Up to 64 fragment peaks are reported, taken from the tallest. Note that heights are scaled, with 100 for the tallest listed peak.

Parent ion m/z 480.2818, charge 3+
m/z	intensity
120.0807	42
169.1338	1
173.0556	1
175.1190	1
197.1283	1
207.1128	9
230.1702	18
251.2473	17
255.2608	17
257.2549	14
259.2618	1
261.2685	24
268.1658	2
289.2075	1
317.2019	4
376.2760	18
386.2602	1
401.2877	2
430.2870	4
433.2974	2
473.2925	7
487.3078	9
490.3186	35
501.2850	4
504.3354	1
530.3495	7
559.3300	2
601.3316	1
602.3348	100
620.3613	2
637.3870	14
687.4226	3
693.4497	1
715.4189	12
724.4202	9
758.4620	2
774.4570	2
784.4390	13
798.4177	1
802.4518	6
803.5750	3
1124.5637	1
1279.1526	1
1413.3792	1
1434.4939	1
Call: [TMT6plex]-SLGDISFNK[TMT6plex], 0.99
Matched intensity: 71% | Bonds covered: 8 of 8
Explained peaks:
120.0807	42	imm F
169.1338	1	none
173.0556	1	GD internal
175.1190	1	none
197.1283	1	none
207.1128	9	none
230.1702	18	cleaved tag
251.2473	17	none
255.2608	17	none
257.2549	14	none
259.2618	1	none
261.2685	24	none
268.1658	2	none
289.2075	1	a1
317.2019	4	b1
376.2760	18	y1
386.2602	1	none
401.2877	2	none
430.2870	4	b2
433.2974	2	none
473.2925	7	y2-17
487.3078	9	b3
490.3186	35	y2
501.2850	4	none
504.3354	1	none
530.3495	7	none
559.3300	2	none
601.3316	1	none
602.3348	100	b4
620.3613	2	y3-17
637.3870	14	y3
687.4226	3	a5
693.4497	1	none
715.4189	12	b5
724.4202	9	y4
758.4620	2	none
774.4570	2	a6
784.4390	13	b6-18
798.4177	1	none
802.4518	6	b6
803.5750	3	none
1124.5637	1	none
1279.1526	1	none
1413.3792	1	none
1434.4939	1	none

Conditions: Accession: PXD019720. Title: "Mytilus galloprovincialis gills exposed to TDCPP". Species: Mytilus galloprovincialis. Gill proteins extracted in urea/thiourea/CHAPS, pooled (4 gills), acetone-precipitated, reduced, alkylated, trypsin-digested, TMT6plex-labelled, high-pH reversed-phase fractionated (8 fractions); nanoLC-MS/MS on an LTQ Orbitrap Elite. The sample: run type: fraction series; material: gills; mixed conditions: control, solvent control (acetone) and TDCPP 10 µg/L at 7 and 28 days; extract: high pH reversed-phase peptide fraction; fraction: fraction 6. The sample was digested using trypsin. For these measurements the instrument was LTQ Orbitrap Elite.